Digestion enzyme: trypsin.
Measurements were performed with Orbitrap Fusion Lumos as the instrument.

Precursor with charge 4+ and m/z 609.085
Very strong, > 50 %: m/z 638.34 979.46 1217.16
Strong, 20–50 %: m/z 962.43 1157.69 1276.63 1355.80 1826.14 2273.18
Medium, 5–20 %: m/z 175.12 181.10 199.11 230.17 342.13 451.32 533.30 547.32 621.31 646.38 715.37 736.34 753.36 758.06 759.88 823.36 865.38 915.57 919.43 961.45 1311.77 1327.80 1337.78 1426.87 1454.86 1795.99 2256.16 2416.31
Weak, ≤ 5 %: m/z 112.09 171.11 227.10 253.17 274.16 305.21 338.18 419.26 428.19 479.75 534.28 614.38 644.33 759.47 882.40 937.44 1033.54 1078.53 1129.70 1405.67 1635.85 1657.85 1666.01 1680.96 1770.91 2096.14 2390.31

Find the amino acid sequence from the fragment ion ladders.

The precursor appears at m/z 609.085 with charge 4+; its neutral mass is 2432.311 Da.

In the y series, reading runs from the C-terminus and begins at water plus a proton (19.018):
y1 175.12: +156.10 = R
y2 338.18: +163.06 = Y
y? 638.34: +300.16 = residues not identified by this step
y? 753.36: +115.02 = D
y? 882.40: +129.04 = E
y? 979.46: +97.06 = P
y? 1078.53: +99.07 = V
y? 1276.63: +198.10 = possibly P + T
y? 1405.67: +129.04 = E
The gap from the last y ion to the whole peptide (MH+) is 1027.65, which corresponds to residues not identified by this step

Reading from the N-terminal end, the b series starts at a proton (1.007):
b1 419.26: +418.25 = N with the terminal +304.21
b2 547.32: +128.06 = Q
b3 646.38: +99.06 = V
b4 759.47: +113.09 = L/I
b5 915.57: +156.10 = R
b7 1157.69: +242.12 = possibly E + L/I, or N + Q
b9 1355.80: +198.11 = possibly P + T
b10 1454.86: +99.06 = V
b12 1680.96: +226.10 = possibly E + P
b13 1795.99: +115.03 = D
b? 2096.14: +300.15 = residues not identified by this step
Interval from the last b ion to the full peptide (MH+ less H2O): 319.17 = possibly R + Y

b 915.57 plus y 1405.67 differs from the neutral mass plus two protons by 113.09 = L/I

These steps get as far as [TMTpro]-NQVLRLE<gap 198.11>VPED<gap 300.15>YR, leaving the gaps open. Each L may be isoleucine.

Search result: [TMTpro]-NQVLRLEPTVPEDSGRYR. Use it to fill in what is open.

- PT: calculated 198.100, observed 198.11
- SGR: calculated 300.155, observed 300.15
Its calculated mass is 2432.310 Da, and the precursor gives 2432.311.

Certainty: very high
Ions assigned:
638.34  y5
1217.16  parent++
979.46  y8
962.43  y8-NH3
1355.80  b9
1157.69  b7
1276.63  y11
1454.86  b10
753.36  y6
175.12  y1
646.38  b3
547.32  b2
1337.78  b9-H2O
1795.99  b13
1327.80  a9
736.34  y6-NH3
1426.87  a10
621.31  y5-NH3
199.11  int. PT
759.88  y13++
865.38  y7-NH3
961.45  y8-H2O
915.57  b5
342.13  int. PED
181.10  int. PT-H2O
419.26  b1
305.21  whole tag
338.18  y2
227.10  int. EP
1680.96  b12
1129.70  a7
1078.53  y9
882.40  y7
534.28  y4-NH3
2096.14  b16
759.47  b4
171.11  int. PT-CO
1770.91  y15-NH3
112.09  imm. R-NH3
1405.67  y12